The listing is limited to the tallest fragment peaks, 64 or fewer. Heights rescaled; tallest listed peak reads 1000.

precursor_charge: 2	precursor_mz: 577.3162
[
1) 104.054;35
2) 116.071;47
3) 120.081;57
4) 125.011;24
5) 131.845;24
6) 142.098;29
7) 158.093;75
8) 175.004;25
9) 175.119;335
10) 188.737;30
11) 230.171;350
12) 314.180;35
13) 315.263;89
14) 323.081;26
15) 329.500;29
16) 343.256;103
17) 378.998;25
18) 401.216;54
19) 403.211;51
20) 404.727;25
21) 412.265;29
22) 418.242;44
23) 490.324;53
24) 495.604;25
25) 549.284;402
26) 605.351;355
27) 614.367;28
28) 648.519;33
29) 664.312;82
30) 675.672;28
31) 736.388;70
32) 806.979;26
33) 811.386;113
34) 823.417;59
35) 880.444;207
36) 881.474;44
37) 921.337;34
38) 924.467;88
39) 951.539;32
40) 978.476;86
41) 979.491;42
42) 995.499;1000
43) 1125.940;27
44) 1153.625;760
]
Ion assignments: imm M = 104.054, imm F = 120.081, y1-NH3 = 158.093, y1 = 175.119, intact tag = 230.171, y3-NH3 = 314.180, a1 = 315.263, b1 = 343.256, y4-NH3 = 401.216, y4 = 418.242, b2 = 490.324, y5 = 549.284, b3 = 605.351, y6 = 664.312, b4 = 736.388, y7 = 811.386, b5 = 823.417, b6 = 880.444, parent = 1153.625
Call: [TMT6plex]-LFDMSGVR - very high, 99%
Modifications: a TMT 6/10/11-plex tag on the N-terminus | Calculated monoisotopic mass: 1152.6164 Da | Precursor mass error: +1.2 ppm | Share of listed intensity explained: 64% | Bond coverage: 7 of 7 | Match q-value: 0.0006 | Protein match: WD repeat-containing protein 37 (Wdr37, Q8CBE3) | Residues: 436-443 | Protein's organism: Mus musculus

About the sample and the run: The sample was obtained from Mus musculus. Sample details: material: brain myelin; mixed conditions: wild type and FA2H knockout at 6, 13 and 17 months. Digestion: trypsin. The instrument was LTQ Orbitrap Velos. Note that fragments of known charge are reported as if singly charged.